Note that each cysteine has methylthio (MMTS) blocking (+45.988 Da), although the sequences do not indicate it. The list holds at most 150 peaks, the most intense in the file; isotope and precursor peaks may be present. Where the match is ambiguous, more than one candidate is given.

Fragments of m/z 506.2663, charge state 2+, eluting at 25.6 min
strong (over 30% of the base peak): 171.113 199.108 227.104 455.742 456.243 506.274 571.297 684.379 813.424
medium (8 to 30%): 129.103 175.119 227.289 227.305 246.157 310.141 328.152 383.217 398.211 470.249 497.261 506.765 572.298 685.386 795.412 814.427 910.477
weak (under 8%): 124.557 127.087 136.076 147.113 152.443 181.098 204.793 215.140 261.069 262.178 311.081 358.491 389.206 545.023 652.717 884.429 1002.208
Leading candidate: TPELTSHAR
ID confidence: near certain
Alternatives: -
PTMs: none; Precursor error: +3.5 ppm; Explained intensity: 78%; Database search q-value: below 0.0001; Neutral mass: 1010.518 Da
Peak annotations:
455.742 → y8^2+
813.424 → y7
684.379 → y6
571.297 → y5
199.108 → b2
171.113 → a2
227.104 → internal-PE
456.243 → y8^2+ isotope
175.119 → y1
470.249 → y4
814.427 → y7 isotope
398.211 → y7-18^2+
572.298 → y5 isotope
910.477 → y8
685.386 → y6 isotope
328.152 → b3
497.261 → p-18^2+
383.217 → y3
246.157 → y2
310.141 → b3-18
795.412 → y7-18
215.140 → internal-LT
181.098 → b2-18

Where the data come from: Sample species: Arabidopsis thaliana. Conditions of this sample: strain: Col-0; material: seedlings, 7-day-old; extract: streptavidin pull-down of biotinylated proteins, on-bead trypsin digest. Protease for the digest: trypsin. Fragmentation was carried out by HCD, with Orbitrap Exploris 480 as the instrument.